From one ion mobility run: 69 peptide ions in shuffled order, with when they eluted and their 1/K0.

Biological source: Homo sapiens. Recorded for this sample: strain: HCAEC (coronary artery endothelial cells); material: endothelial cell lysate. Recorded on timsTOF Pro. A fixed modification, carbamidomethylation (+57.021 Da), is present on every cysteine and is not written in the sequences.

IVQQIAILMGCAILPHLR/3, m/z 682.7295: 44.4 min, 1/K0 0.992
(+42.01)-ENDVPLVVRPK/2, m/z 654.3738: 18.8 min, 1/K0 1.001
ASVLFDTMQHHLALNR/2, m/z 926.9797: 26.9 min, 1/K0 1.202
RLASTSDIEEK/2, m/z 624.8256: 9.2 min, 1/K0 0.982
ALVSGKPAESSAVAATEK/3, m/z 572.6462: 12.5 min, 1/K0 0.928
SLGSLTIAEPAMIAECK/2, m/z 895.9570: 31.8 min, 1/K0 1.133
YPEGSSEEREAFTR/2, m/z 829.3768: 12.9 min, 1/K0 1.112
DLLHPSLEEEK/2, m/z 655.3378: 19.9 min, 1/K0 0.983
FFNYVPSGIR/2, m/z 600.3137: 27.1 min, 1/K0 0.914
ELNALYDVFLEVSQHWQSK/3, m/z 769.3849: 46.8 min, 1/K0 0.936
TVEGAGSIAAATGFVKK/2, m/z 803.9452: 22.0 min, 1/K0 1.186
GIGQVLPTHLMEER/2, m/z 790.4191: 26.3 min, 1/K0 1.089
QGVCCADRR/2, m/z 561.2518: 6.3 min, 1/K0 0.868
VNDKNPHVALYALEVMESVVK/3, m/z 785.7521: 40.8 min, 1/K0 0.975
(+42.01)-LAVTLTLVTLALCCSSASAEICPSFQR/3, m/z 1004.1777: 47.6 min, 1/K0 1.138
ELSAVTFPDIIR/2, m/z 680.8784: 34.1 min, 1/K0 0.989
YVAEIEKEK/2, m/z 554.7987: 9.6 min, 1/K0 0.931
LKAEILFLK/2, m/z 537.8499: 26.7 min, 1/K0 0.926
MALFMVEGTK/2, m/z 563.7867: 27.7 min, 1/K0 0.892
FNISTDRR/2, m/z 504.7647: 10.9 min, 1/K0 0.868
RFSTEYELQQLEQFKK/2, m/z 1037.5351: 27.0 min, 1/K0 1.226
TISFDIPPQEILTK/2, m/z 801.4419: 33.7 min, 1/K0 1.081
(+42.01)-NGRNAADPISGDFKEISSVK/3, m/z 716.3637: 27.0 min, 1/K0 1.035
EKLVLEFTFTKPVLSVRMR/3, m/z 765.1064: 39.4 min, 1/K0 1.067
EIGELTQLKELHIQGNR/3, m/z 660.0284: 25.8 min, 1/K0 0.943
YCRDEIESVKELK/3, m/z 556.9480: 14.9 min, 1/K0 0.879
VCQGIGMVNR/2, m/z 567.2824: 13.6 min, 1/K0 0.897
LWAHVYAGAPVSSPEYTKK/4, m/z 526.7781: 20.2 min, 1/K0 0.914
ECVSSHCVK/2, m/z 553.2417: 6.6 min, 1/K0 0.896
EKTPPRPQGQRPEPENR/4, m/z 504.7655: 7.1 min, 1/K0 0.890
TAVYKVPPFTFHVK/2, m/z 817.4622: 25.7 min, 1/K0 1.126
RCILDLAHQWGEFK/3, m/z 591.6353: 30.0 min, 1/K0 0.904
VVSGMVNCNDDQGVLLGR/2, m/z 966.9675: 23.7 min, 1/K0 1.179
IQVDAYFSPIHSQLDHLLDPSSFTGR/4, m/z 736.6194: 40.9 min, 1/K0 0.994
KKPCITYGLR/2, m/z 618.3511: 11.4 min, 1/K0 0.963
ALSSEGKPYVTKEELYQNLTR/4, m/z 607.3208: 22.4 min, 1/K0 0.896
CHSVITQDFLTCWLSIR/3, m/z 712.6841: 41.7 min, 1/K0 0.900
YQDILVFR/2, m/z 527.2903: 27.7 min, 1/K0 0.872
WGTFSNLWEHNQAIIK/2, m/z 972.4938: 32.2 min, 1/K0 1.220
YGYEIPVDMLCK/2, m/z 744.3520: 31.7 min, 1/K0 1.050
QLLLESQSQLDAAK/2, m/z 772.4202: 22.3 min, 1/K0 1.082
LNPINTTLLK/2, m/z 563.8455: 24.6 min, 1/K0 0.917
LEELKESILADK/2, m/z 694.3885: 19.9 min, 1/K0 1.041
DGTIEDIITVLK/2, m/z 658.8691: 39.7 min, 1/K0 0.983
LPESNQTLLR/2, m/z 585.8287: 17.0 min, 1/K0 0.918
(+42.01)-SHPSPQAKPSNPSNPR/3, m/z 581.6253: 7.8 min, 1/K0 0.897
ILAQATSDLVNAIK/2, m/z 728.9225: 30.0 min, 1/K0 1.061
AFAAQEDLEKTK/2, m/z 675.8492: 13.4 min, 1/K0 1.018
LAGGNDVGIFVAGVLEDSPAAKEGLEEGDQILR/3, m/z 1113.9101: 45.3 min, 1/K0 1.157
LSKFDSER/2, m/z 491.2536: 8.0 min, 1/K0 0.862
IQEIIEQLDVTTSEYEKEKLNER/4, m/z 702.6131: 31.1 min, 1/K0 0.953
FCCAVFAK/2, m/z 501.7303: 18.1 min, 1/K0 0.891
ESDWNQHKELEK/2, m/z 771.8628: 9.2 min, 1/K0 1.029
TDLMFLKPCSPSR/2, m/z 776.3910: 23.9 min, 1/K0 1.077
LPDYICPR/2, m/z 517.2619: 19.4 min, 1/K0 0.865
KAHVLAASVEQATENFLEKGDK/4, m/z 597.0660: 27.9 min, 1/K0 0.931
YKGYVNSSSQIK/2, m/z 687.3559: 10.0 min, 1/K0 1.002
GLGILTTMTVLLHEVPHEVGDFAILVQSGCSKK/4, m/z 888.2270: 47.0 min, 1/K0 1.128
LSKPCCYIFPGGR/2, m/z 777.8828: 21.1 min, 1/K0 1.064
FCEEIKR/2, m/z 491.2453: 9.6 min, 1/K0 0.860
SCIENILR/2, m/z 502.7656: 21.0 min, 1/K0 0.859
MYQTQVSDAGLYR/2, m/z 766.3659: 19.2 min, 1/K0 1.055
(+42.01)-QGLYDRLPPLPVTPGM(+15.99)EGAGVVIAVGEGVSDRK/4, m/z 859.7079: 33.0 min, 1/K0 1.139
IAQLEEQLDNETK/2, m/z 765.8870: 19.3 min, 1/K0 1.049
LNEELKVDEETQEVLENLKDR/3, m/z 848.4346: 32.9 min, 1/K0 1.122
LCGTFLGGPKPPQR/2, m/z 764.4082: 18.3 min, 1/K0 1.070
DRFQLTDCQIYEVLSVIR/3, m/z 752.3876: 44.3 min, 1/K0 0.995
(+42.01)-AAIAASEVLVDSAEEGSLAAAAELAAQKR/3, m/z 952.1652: 47.1 min, 1/K0 1.258
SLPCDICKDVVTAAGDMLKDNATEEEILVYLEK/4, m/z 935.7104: 46.7 min, 1/K0 1.163